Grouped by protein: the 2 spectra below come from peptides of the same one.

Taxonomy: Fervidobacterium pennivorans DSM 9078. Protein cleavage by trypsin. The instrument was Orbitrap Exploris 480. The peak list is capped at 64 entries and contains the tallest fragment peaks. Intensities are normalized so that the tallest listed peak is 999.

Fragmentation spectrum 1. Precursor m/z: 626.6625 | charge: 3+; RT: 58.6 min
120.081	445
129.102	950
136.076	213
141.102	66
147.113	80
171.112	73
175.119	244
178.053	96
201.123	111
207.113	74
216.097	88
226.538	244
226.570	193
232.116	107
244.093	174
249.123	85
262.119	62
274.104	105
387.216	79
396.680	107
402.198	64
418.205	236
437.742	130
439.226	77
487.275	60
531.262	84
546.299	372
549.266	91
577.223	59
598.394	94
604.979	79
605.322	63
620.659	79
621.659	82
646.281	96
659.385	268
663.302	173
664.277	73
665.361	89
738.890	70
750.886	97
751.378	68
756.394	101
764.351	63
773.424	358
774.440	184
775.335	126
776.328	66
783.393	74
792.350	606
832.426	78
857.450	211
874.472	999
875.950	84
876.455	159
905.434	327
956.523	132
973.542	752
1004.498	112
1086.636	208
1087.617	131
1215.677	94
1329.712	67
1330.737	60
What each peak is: y1 = 175.119 | y3 = 418.205 | y4 = 546.299 | y5 = 659.385 | y6 = 773.424 | y6^2 = 387.216 | y7 = 874.472 | y7^2 = 437.742 | y8 = 973.542 | y8^2 = 487.275 | y9 = 1086.636 | y10 = 1215.677 | y11 = 1329.712 | y11^2 = 665.361 | y12^2 = 738.890 | b4 = 402.198 | b5 = 549.266 | b6 = 663.302 | b7 = 792.350 | b7^2 = 396.680 | b8 = 905.434 | b9 = 1004.498 | y6-17 = 756.394 | y7-17 = 857.450 | y8-17 = 956.523 | b5-18 = 531.262 | b6-17 = 646.281 | b7-17 = 775.335 | parent-18^3 = 620.659 | internal VT = 201.123 | internal TN = 216.097 | internal NE = 244.093 | internal FN = 262.119 | internal SDA = 274.104 | F immonium = 120.081
Match: KSDAFNEIVTNLKNER 99%

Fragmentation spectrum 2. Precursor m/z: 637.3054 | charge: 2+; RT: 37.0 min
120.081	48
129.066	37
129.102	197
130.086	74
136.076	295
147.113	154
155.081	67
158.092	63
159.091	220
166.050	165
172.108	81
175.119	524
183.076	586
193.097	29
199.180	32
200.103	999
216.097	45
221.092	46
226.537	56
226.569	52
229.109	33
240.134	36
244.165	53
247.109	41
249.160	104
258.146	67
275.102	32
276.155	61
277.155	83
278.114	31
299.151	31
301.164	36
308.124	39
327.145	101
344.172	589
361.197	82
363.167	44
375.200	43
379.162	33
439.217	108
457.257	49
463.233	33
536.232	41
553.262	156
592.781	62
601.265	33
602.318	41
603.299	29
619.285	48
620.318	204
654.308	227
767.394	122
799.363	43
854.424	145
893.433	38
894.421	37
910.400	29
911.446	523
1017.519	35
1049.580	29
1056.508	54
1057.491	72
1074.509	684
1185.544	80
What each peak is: y1 = 147.113 | y2 = 276.155 | y3 = 439.217 | y4 = 553.262 | y5 = 654.308 | y6 = 767.394 | y7 = 854.424 | y8 = 911.446 | y9 = 1074.509 | b2 = 200.103 | b3 = 363.167 | y1-18 = 129.102 | y1-17 = 130.086 | y2-18 = 258.146 | y4-17 = 536.232 | y8-18 = 893.433 | y8-17 = 894.421 | y9-18 = 1056.508 | y9-17 = 1057.491 | y10-17 = 1185.544 | y10-18^2 = 592.781 | b2-17 = 183.076 | a2 = 172.108 | internal YG-28 = 193.097 | internal TN = 216.097 | internal YG = 221.092 | internal NY = 278.114 | internal YGS = 308.124 | internal TNY = 379.162 | Y immonium = 136.076
Match: AQYGSLTNYEK 99%

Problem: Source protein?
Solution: PpiC domain-containing protein (Ferpe_1476, H9UDF2).

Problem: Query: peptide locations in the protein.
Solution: AQYGSLTNYEK (157-167), KSDAFNEIVTNLKNER (301-316).

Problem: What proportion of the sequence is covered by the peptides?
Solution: Covered residues: 27/571 (5%).